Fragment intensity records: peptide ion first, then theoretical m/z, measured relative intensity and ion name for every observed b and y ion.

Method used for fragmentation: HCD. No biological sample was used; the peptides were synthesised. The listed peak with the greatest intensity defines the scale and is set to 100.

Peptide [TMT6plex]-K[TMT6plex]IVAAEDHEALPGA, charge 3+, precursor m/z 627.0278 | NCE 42
(147.076,1) [y2+]
(244.129,29) [y3+]
(294.218,4) [b1++]
(350.760,5) [b2++]
(400.294,11) [b3++]
(435.812,12) [b4++]
(471.331,9) [b5++]
(535.852,12) [b6++]
(587.428,6) [b1+]
(593.366,100) [b7++]
(661.895,8) [b8++]
(700.512,3) [b2+]
(726.417,2) [b9++]
(799.581,3) [b3+]
(870.618,2) [b4+]
(941.655,1) [b5+]
(1070.697,1) [b6+]
(1185.724,6) [b7+]

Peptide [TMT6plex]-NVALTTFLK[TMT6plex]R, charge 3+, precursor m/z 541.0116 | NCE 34
(175.119,100) [y1+]
(266.692,4) [y2++]
(323.234,7) [y3++]
(344.213,36) [b1+]
(396.768,16) [y4++]
(443.282,33) [b2+]
(447.292,16) [y5++]
(514.319,56) [b3+]
(532.377,4) [y2+]
(554.358,11) [y7++]
(589.877,47) [y8++]
(627.403,47) [b4+]
(639.411,36) [y9++]
(645.461,9) [y3+]
(723.958,96) [b9++]
(728.450,18) [b5+]
(829.498,18) [b6+]
(893.577,7) [y5+]
(976.567,7) [b7+]
(994.625,9) [y6+]

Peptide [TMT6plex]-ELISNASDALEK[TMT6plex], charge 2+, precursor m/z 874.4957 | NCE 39
(359.213,90) [b1+]
(376.276,59) [y1+]
(472.297,100) [b2+]
(505.318,29) [y2+]
(585.381,57) [b3+]
(618.402,18) [y3+]
(672.413,23) [b4+]
(689.440,57) [y4+]
(786.456,23) [b5+]
(804.466,9) [y5+]
(857.493,14) [b6+]
(891.498,17) [y6+]
(944.525,7) [b7+]
(962.536,12) [y7+]
(1059.552,33) [b8+]
(1076.578,8) [y8+]
(1130.589,13) [b9+]
(1163.611,28) [y9+]
(1243.673,8) [b10+]
(1276.695,9) [y10+]
(1372.716,6) [b11+]
(1389.779,7) [y11+]

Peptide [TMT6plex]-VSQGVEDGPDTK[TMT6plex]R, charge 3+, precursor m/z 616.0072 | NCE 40
(175.119,15) [y1+]
(266.692,2) [y2++]
(317.216,28) [y3++]
(329.239,15) [b1+]
(374.729,2) [y4++]
(416.271,8) [b2+]
(423.256,4) [y5++]
(451.766,100) [y6++]
(509.280,6) [y7++]
(544.329,9) [b3+]
(601.351,22) [b4+]
(633.424,5) [y3+]
(651.846,3) [y10++]
(700.419,10) [b5+]
(715.875,1) [y11++]
(759.391,11) [y12++]
(829.462,7) [b6+]
(902.526,11) [y6+]
(944.489,27) [b7+]
(1001.510,3) [b8+]
(1017.553,2) [y7+]
(1146.595,3) [y8+]
(1213.590,4) [b10+]
(1302.685,2) [y10+]
(1517.776,1) [y12+]

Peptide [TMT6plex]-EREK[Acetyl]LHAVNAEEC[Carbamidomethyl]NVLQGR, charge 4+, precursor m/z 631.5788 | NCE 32
(175.119,8) [y1+]
(232.140,24) [y2+]
(355.540,20) [b6+++]
(360.199,32) [y3+]
(379.219,26) [b7+++]
(423.716,11) [y7++]
(450.256,78) [b9+++]
(473.283,100) [y4+]
(473.935,48) [b10+++]
(516.949,23) [b11+++]
(532.806,44) [b6++]
(559.963,36) [b12+++]
(568.325,71) [b7++]
(572.352,26) [y5+]
(617.859,39) [b8++]
(674.880,65) [b9++]
(684.344,12) [b15+++]
(686.394,41) [y6+]
(710.399,47) [b10++]
(774.920,62) [b11++]
(839.442,47) [b12++]
(846.425,36) [y7+]
(975.468,26) [y8+]
(976.478,36) [b14++]
(1104.510,11) [y9+]

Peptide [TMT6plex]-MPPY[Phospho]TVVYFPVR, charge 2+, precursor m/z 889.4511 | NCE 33
(175.119,6) [y1+]
(361.211,100) [b1+]
(371.240,8) [y3+]
(458.263,2) [b2+]
(518.309,5) [y4+]
(660.823,6) [y10++]
(681.372,5) [y5+]
(709.349,48) [y11++]
(780.440,2) [y6+]
(998.462,1) [b6+]
(1097.530,2) [b7+]
(1260.594,1) [b8+]
(1417.692,26) [y11+]

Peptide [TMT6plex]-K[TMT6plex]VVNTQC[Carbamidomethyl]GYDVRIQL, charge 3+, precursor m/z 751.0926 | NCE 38
(132.102,2) [y1+]
(260.160,4) [y2+]
(294.218,25) [b1++]
(343.752,29) [b2++]
(373.245,2) [y3+]
(393.286,28) [b3++]
(450.308,35) [b4++]
(500.831,15) [b5++]
(529.346,9) [y4+]
(564.861,24) [b6++]
(587.428,16) [b1+]
(628.414,100) [y5+]
(644.876,10) [b7++]
(673.387,11) [b8++]
(686.497,8) [b2+]
(743.441,7) [y6+]
(754.918,4) [b9++]
(785.565,6) [b3+]
(812.432,27) [b10++]
(861.966,3) [b11++]
(899.608,9) [b4+]
(906.504,3) [y7+]
(963.526,13) [y8+]
(1000.656,3) [b5+]
(1123.556,13) [y9+]
(1128.714,2) [b6+]
(1251.615,4) [y10+]
(1352.663,4) [y11+]
(1466.706,5) [y12+]
(1565.774,2) [y13+]
(1664.842,1) [y14+]